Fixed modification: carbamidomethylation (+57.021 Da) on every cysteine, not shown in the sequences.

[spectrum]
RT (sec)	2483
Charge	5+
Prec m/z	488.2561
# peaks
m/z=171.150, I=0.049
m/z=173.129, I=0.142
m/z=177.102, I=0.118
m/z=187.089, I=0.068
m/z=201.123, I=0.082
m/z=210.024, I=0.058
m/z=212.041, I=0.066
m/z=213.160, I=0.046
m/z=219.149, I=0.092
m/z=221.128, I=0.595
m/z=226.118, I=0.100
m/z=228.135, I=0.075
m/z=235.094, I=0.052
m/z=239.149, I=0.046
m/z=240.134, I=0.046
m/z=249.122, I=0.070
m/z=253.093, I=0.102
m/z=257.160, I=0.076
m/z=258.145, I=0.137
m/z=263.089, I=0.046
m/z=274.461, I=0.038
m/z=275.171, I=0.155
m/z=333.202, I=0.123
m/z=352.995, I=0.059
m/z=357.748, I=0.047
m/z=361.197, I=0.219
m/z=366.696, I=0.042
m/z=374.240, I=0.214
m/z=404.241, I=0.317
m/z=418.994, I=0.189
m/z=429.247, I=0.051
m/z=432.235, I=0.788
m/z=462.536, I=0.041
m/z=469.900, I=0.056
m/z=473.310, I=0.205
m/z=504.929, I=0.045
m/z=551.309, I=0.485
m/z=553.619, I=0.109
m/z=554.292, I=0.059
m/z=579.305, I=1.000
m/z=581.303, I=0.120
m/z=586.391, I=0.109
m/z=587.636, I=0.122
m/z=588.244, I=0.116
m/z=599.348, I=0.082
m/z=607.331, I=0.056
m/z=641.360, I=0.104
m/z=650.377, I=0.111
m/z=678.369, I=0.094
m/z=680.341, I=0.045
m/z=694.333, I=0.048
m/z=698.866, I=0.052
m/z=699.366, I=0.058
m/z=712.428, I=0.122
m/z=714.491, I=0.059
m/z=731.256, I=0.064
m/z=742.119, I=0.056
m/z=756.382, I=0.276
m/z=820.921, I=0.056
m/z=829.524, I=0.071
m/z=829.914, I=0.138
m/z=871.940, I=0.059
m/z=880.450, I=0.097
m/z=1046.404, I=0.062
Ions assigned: y2 = 275.171, y3 = 374.240, y4 = 473.310, y5 = 586.391, y6 = 714.491, y6²⁺ = 357.748, y7 = 829.524, y11²⁺ = 641.360, y12²⁺ = 698.866, y13²⁺ = 756.382, y14²⁺ = 829.914, y14³⁺ = 553.619, y15²⁺ = 880.450, b3 = 361.197, b4 = 432.235, b5 = 579.305, b6 = 678.369, y2-H2O = 257.160, y2-NH3 = 258.145, y14-H2O²⁺ = 820.921, y15-NH3²⁺ = 871.940, a3 = 333.202, a4 = 404.241, a5 = 551.309, a6 = 650.377, internal VT-CO = 173.129, internal VT = 201.123, internal IV = 213.160, internal TF-CO = 221.128, internal VQ = 228.135, internal TF = 249.122, internal DH = 253.093, y12²⁺ iso1 = 699.366
Suggested sequence: RGFAFVTFDDHDTVDKIVVQK 99%
PTMs: none
Elemental formula: C111H169N29O33
Error: +0.1 ppm
Matched intensity: 74%
Cleavages seen: 14 of 20
Organism: Homo sapiens
Stretches of unproven order: R1-F3, H11-V14, Q20-K21

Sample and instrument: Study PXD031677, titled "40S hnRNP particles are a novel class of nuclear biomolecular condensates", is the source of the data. The sample derives from Homo sapiens. Digested with trypsin.